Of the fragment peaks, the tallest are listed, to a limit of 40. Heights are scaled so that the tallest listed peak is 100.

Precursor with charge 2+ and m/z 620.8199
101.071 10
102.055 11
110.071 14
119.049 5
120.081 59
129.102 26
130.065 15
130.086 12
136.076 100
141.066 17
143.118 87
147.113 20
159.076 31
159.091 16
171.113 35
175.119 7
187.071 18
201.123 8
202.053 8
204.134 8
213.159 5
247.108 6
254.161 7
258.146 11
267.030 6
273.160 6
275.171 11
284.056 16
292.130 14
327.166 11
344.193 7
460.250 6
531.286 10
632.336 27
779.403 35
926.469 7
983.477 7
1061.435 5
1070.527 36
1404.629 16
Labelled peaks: y1 = 147.113, y2 = 204.134, y3 = 275.171, y5 = 460.250, y6 = 531.286, y7 = 632.336, y8 = 779.403, y9 = 926.469, y11 = 1070.527, b2 = 171.113, b3 = 258.146, y1-H2O = 129.102, y1-NH3 = 130.086, a2 = 143.118, int(SGF) = 292.130, F immonium = 120.081
Sequences that fit:
1. AVSGFFTANAAGK | almost certain
Modifications: none | Theoretical neutral mass: 1239.6248 Da | Error: +0.4 ppm | Backbone bonds with an ion: 10 of 12 | From protein: 26S proteasome non-ATPase regulatory subunit 3 (psmd3, Q6NYV1) | Species: Danio rerio | Measured neutral mass: 1239.625 Da

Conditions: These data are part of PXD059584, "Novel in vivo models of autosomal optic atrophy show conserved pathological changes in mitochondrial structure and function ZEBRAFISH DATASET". Organism of origin: Danio rerio. Conditions of this sample: material: larval heads. The sample was digested using trypsin. Acquisition was done on Q Exactive. The software merged each recognised isotope cluster into one peak at charge 1.